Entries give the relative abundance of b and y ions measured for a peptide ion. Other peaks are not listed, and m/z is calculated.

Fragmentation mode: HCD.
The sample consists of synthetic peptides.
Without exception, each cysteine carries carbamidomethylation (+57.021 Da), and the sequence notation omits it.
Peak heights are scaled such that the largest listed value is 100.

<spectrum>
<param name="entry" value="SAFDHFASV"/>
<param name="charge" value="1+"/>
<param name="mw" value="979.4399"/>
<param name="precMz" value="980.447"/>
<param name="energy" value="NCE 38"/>
<mz>558.231 705.299 159.076 421.172 306.145 776.336</mz>
<intensity>100 31 28 16 16 8</intensity>
<ion>"b5" "b6" "b2" "b4" "b3" "b7"</ion>
</spectrum>

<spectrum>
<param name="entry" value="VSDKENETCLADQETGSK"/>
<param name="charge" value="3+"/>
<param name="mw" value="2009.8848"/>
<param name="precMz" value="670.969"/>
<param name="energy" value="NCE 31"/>
<mz>835.379 764.342 948.463 392.214 649.315 802.358 1108.494 903.405 521.257 1063.436 291.166 187.108 956.415 452.206 532.222 673.315 147.113 912.899 401.682 554.751 474.735 1209.542 234.145 624.282 559.272 430.230 588.764 855.386 418.193 302.135 1176.520 605.274 325.161</mz>
<intensity>100 74 37 25 23 20 17 16 15 15 15 13 12 10 9 9 9 6 6 5 4 4 4 4 4 3 3 3 2 2 2 2 2</intensity>
<ion>"y8" "y7" "y9" "y4" "y6" "b7" "y10" "b8" "y5" "b9" "y3" "b2" "y17^2" "b8^2" "b9^2" "b6" "y1" "y16^2" "b7^2" "y10^2" "y9^2" "y11" "y2" "b11^2" "b5" "b4" "b10^2" "y15^2" "y8^2" "b3" "b10" "y11^2" "y6^2"</ion>
</spectrum>

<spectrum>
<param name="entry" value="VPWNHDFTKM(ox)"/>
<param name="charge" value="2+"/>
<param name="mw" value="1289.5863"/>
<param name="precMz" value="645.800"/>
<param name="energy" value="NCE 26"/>
<mz>596.266 166.053 997.453 563.277 547.740 1094.472 294.148 197.128 908.393 794.350 749.337 896.405 542.264 657.291 395.196 634.310 1191.525 499.230 383.208</mz>
<intensity>100 80 39 27 17 16 11 10 10 8 7 7 7 6 5 5 3 3 2</intensity>
<ion>"y9^2" "y1" "b8" "b9^2" "y8^2" "y8" "y2" "b2" "y7" "y6" "b6" "b7" "y4" "y5" "y3" "b5" "y9" "b8^2" "b3"</ion>
</spectrum>

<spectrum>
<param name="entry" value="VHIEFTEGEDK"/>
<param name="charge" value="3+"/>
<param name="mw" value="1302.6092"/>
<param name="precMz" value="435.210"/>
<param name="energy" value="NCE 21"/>
<mz>448.204 577.246 626.330 479.261 262.140 678.294 364.192 727.377 339.651 237.135 147.113 350.219 391.182 289.127 579.259 313.668 224.606 413.185 428.714 240.134 825.362 856.420 457.224</mz>
<intensity>100 83 60 40 21 17 16 14 14 14 8 6 4 3 3 2 2 2 2 2 1 1 1</intensity>
<ion>"y4" "y5" "b5" "b4" "y2" "y6" "b6^2" "b6" "y6^2" "b2" "y1" "b3" "y3" "y5^2" "b10^2" "b5^2" "y4^2" "y7^2" "b7^2" "b4^2" "y7" "b7" "b8^2"</ion>
</spectrum>

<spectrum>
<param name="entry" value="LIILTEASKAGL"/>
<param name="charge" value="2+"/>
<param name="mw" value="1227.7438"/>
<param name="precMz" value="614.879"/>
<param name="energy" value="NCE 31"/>
<mz>227.175 776.415 889.499 340.259 1002.583 546.325 675.367 475.287 388.255 132.102 453.344</mz>
<intensity>100 65 48 34 29 29 22 18 15 12 8</intensity>
<ion>"b2" "y8" "y9" "b3" "y10" "y6" "y7" "y5" "y4" "y1" "b4"</ion>
</spectrum>

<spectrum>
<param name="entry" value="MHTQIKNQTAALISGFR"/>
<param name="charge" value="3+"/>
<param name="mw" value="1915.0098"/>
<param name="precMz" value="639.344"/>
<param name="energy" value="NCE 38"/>
<mz>269.107 763.446 834.483 579.325 466.241 692.409 935.531 175.119 1177.632 1063.589 498.213 611.297 370.154 379.209 1305.727 427.221 739.392 653.367 853.435 322.187 1418.811 577.293 981.493</mz>
<intensity>100 48 43 39 39 34 25 19 15 13 13 12 11 10 5 3 2 2 1 1 1 1 1</intensity>
<ion>"b2" "y7" "y8" "y5" "y4" "y6" "y9" "y1" "y11" "y10" "b4" "b5" "b3" "y3" "y12" "b7^2" "b6" "y12^2" "b7" "y2" "y13" "b10^2" "b8"</ion>
</spectrum>

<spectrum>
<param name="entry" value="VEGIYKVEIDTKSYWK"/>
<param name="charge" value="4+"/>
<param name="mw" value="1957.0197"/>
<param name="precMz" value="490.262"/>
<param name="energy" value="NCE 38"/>
<mz>583.287 229.118 147.113 333.192 406.719 927.457 690.382 812.430 286.140 711.382 496.255 356.195 698.877 1268.652 1040.541 1169.584 813.425 464.232 918.493 520.774 399.224 634.830 780.409 865.462 789.451</mz>
<intensity>100 87 85 73 46 28 27 24 23 22 21 16 13 13 13 13 9 9 8 7 6 5 5 5 4</intensity>
<ion>"y4" "b2" "y1" "y2" "y6^2" "y7" "b6" "y6" "b3" "y5" "y3" "y5^2" "y11^2" "y10" "y8" "y9" "b14^2" "y7^2" "b8" "y8^2" "b4" "y10^2" "y12^2" "y14^2" "b7"</ion>
</spectrum>